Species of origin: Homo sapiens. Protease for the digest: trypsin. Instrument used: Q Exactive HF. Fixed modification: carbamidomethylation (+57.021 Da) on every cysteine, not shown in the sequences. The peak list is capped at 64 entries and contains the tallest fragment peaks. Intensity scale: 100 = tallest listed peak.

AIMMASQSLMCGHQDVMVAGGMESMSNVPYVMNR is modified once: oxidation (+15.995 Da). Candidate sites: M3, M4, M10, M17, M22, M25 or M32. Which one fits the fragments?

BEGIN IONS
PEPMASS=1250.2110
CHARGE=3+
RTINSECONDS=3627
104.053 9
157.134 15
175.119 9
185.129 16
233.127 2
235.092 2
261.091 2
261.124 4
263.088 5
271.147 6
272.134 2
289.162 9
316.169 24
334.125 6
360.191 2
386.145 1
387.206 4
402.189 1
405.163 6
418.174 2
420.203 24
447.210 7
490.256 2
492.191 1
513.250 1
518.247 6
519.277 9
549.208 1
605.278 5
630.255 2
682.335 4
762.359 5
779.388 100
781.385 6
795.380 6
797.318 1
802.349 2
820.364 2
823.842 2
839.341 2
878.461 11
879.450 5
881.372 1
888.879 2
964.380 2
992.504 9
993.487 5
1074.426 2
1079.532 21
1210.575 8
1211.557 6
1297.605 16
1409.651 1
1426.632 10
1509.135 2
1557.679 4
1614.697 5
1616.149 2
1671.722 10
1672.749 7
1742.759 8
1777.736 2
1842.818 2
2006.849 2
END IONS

Placement on M10 fits b4 at 447.210, b5 at 518.247 and b6 at 605.278; placement on M4 does not. When tested against b3 at 316.169, b4 at 447.210 and b5 at 518.247, the placement at M10 holds and the placement at M3 does not. On the basis of b15²⁺ at 839.341 and b16²⁺ at 888.879, the site that fits is M10, not M17. The answer is M10, corresponding to AIMMASQSLM(ox)CGHQDVMVAGGMESMSNVPYVMNR.

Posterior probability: 95%
Ions assigned:
104.05,immonium M
157.13,a2
175.12,y1
185.13,b2
233.13,internal PY-CO
235.09,internal MM-CO
261.09,internal ME
261.12,internal PY
263.09,internal MM
272.13,y2-NH3
289.16,y2
316.17,b3
334.13,internal MMA
360.19,internal VPY
402.19,y3-H2O
418.17,internal MASQ
420.20,y3
447.21,b4
490.26,a5
518.25,b5
519.28,y4
605.28,b6
682.34,y5
762.36,y6-NH3
779.39,y6
802.35,b8-H2O
820.36,b8
839.34,b15²⁺
878.46,y7
888.88,b16²⁺
992.50,y8
1079.53,y9
1210.58,y10
1297.61,y11
1426.63,y12
1557.68,y13
1614.70,y14
1671.72,y15
1742.76,y16
2006.85,b18